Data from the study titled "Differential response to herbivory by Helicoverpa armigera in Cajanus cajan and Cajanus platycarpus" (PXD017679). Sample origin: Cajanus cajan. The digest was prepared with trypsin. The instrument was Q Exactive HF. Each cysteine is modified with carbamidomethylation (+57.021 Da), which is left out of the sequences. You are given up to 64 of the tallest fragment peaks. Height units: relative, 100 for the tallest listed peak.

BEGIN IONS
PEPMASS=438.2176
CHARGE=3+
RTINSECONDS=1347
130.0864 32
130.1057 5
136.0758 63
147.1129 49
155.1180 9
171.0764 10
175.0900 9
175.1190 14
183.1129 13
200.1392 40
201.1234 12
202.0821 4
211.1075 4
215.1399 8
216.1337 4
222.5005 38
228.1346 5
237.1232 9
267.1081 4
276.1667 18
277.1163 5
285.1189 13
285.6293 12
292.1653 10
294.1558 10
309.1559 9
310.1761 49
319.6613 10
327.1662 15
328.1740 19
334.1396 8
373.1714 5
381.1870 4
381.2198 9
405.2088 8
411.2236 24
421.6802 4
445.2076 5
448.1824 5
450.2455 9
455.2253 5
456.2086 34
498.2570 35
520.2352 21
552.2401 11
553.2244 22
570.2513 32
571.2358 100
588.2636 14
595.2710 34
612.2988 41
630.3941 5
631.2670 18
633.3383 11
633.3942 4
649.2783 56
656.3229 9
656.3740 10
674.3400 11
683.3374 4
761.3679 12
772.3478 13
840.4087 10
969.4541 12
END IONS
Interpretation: QSKEDINSTYK
Confidence: 0.99
Other possibilities: none in contention
PTMs: none
Molecular formula: C55H89N15O22
Theoretical neutral mass: 1311.6307 Da
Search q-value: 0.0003
Neutral mass: 1311.631 Da
Ion assignments:
130.0864  y1-NH3
136.0758  immonium Y
147.1129  y1
200.1392  int. IN-CO
202.0821  int. NS
216.1337  int. SK
228.1346  int. IN
237.1232  b4++
285.6293  b5-H2O++
292.1653  y2-H2O
310.1761  y2
327.1662  b3-NH3
373.1714  int. KED
411.2236  y3
455.2253  b4-H2O
456.2086  b4-NH3
498.2570  y4
570.2513  b5-H2O
571.2358  b5-NH3
588.2636  b5
595.2710  y5-NH3
612.2988  y5
683.3374  b6-H2O
840.4087  y7
969.4541  y8